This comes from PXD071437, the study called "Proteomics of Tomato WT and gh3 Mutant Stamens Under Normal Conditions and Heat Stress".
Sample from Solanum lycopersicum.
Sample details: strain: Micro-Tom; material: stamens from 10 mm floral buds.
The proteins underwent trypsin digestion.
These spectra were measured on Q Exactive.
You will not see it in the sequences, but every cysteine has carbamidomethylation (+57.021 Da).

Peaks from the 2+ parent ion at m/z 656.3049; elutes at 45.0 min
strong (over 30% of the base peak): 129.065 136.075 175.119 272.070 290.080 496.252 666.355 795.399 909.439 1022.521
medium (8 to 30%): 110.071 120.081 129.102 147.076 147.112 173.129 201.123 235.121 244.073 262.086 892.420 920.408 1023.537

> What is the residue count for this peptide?
A total of 11 residues.

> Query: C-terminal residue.
R, that is, arginine.

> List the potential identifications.
ECINEGLGYTR
Probability correct: 0.99

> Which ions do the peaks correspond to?
- 175.119: y(1)
- 496.252: y(4)
- 666.355: y(6)
- 795.399: y(7)
- 909.439: y(8)
- 1022.521: y(9)
- 290.080: b(2)
- 892.420: y(8)-NH3
- 272.070: b(2)-H2O
- 262.086: a(2)
- 136.075: imm. Y

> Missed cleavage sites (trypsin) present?
The peptide contains none.

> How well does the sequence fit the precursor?
The error is +2.1 ppm relative to the theoretical m/z of 656.3035.

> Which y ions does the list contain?
y1, y4, y6, y7, y8 and y9.

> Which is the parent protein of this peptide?
Anti-PCD protein (LOC109120509, K4C3P4), residues 54 to 64.